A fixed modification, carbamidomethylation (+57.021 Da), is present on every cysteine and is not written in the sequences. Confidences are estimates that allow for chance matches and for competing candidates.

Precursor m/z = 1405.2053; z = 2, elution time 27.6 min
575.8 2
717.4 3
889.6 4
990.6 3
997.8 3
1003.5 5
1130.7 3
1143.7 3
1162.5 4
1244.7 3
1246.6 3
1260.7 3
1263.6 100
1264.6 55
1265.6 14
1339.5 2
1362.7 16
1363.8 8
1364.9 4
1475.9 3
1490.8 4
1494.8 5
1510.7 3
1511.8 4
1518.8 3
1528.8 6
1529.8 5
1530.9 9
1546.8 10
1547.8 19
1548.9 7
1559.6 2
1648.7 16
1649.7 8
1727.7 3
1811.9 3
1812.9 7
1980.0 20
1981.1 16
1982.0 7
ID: TSSISGPLSPAYTGQVPYNYNQLEGR[+10.0083]
Estimated confidence: 0.90
Other contenders: n/a
PTMs: a heavy SILAC label on R26
Molecular formula: C117[13C]6H187N29[15N]4O42
Share of listed intensity explained: 81%
Cleavages seen: 9 of 25
Source protein: Isoform 2 of Spectrin beta chain, non-erythrocytic 1 (Sptbn1, Q62261-2)
Protein's organism: Mus musculus
Order taken from the database: T1-S9, P10-A11, P17-Y18, Y20-R26
Fragment annotation: 889.6 y7 | 990.6 y17 2+ | 1003.5 y8 | 1143.7 b12-H2O | 1244.7 b13-H2O | 1246.6 y10-NH3 | 1263.6 y10 | 1264.6 y10 13C | 1362.7 y11 | 1363.8 y11 13C | 1490.8 y12 | 1518.8 a16 | 1528.8 b16-H2O | 1530.9 y13-NH3 | 1546.8 b16 | 1547.8 y13 | 1548.9 y13 13C | 1648.7 y14 | 1649.7 y14 13C | 1811.9 y15 | 1980.0 y17 | 1981.1 y17 13C

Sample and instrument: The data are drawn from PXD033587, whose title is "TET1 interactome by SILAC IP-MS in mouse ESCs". Sample from Mus musculus. The sample: material: embryonic stem cells; silac mix: empty vector IP (light) vs Tet1 FLAG IP (heavy). Protease: trypsin. The fragmentation method was CID, and the measurements were made on LTQ Orbitrap Velos. The fragment scans are low resolution (about ±0.5 m/z).